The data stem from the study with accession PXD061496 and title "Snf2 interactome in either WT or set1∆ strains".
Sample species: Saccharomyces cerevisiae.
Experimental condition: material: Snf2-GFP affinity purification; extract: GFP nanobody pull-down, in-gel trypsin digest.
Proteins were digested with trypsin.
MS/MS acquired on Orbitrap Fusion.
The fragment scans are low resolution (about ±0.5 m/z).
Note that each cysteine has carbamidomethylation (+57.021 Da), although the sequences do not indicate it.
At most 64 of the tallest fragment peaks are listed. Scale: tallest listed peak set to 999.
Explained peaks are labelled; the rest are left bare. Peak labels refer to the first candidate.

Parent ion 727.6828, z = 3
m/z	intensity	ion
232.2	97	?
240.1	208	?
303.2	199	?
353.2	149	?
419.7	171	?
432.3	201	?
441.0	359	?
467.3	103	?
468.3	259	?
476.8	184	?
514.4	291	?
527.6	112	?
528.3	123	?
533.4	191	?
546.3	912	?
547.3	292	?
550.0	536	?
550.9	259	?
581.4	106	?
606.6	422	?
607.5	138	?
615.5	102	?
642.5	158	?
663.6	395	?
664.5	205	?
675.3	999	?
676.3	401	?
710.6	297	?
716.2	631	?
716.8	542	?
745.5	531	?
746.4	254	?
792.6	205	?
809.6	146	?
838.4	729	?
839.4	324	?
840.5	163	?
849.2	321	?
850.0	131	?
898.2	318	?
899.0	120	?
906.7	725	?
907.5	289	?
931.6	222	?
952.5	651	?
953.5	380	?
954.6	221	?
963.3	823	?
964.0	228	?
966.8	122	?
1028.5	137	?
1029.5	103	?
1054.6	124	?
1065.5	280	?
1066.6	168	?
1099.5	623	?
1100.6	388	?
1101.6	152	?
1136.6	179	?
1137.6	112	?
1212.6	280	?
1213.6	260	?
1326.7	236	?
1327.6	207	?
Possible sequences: unassigned